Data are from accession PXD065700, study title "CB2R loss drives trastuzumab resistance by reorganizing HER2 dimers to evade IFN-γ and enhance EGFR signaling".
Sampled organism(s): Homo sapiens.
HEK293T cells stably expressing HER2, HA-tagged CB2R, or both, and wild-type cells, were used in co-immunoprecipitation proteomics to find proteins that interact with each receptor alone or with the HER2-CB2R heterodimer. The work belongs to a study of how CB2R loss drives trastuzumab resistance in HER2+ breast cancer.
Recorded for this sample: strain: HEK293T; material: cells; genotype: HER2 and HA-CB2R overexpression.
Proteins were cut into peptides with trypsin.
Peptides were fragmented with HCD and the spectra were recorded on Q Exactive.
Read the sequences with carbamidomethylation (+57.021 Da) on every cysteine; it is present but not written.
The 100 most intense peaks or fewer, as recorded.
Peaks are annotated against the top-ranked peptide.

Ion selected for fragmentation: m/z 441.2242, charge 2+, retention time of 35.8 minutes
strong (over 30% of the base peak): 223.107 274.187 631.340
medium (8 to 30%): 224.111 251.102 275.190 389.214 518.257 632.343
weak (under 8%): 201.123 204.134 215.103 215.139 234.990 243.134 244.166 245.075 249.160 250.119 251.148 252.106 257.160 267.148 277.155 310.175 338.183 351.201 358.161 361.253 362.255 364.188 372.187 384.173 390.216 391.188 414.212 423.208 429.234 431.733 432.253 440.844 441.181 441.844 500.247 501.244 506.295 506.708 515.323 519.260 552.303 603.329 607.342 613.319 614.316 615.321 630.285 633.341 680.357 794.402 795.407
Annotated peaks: a2 (223.107), y2 (274.187), y5 (631.340), y5 isotope (632.343), y4 (518.257), b2 (251.102), a2 isotope (224.111), y3 (389.214), y2 isotope (275.190), y4 isotope (519.260), internal YL-CO (249.160), y5 2nd isotope (633.341), internal LED (358.161), y2-NH3 (257.160), internal LE-CO (215.139), y4-H2O (500.247), y6 (794.402), y3-NH3 (372.187), b2 isotope (252.106), internal LE (243.134), y5-NH3 (614.316), internal DV (215.103), y6 isotope (795.407), internal ED (245.075), y3 isotope (390.216), internal YL (277.155), b3 (364.188), y5-NH3 isotope (615.321)
Ranked matches:
  SYLEDVR | 99%
Calculated monoisotopic mass: 880.4290 Da
Precursor error: +5.4 ppm
Bond coverage: 5 of 6
Protein's organism: Homo sapiens
Peptide ends: one end was not made by the enzyme